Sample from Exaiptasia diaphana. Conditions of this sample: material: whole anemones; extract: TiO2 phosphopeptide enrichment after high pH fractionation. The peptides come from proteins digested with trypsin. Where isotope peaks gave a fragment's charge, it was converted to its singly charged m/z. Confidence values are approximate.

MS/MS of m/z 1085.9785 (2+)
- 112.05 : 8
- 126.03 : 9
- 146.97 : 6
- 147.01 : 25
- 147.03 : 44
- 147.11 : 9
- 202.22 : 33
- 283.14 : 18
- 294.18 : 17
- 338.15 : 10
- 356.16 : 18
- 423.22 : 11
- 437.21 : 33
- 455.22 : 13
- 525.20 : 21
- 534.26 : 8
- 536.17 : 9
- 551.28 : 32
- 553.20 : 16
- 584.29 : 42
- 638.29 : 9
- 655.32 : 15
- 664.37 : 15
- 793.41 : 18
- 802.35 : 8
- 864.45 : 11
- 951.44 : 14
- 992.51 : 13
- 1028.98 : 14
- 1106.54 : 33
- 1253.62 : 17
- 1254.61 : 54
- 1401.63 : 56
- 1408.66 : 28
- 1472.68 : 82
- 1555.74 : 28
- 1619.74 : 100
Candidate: ATS(ph)NVFAM(ox)FDQAQIQEFK
Chance of being right: 65%
Alternatives: AT(ph)SNVFAM(ox)FDQAQIQEFK (30%)
Too few site-determining ions to place the modification firmly.
Precursor neutral mass: 2169.942 Da
Peaks accounted for, taking the likeliest candidate: 147.11 y1; 294.18 y2; 356.16 b4-H3PO4; 423.22 y3; 455.22 b5-H3PO4; 525.20 a5; 534.26 y4-NH3; 536.17 b5-NH3; 551.28 y4; 553.20 b5; 664.37 y5; 1106.54 y9; 1253.62 y10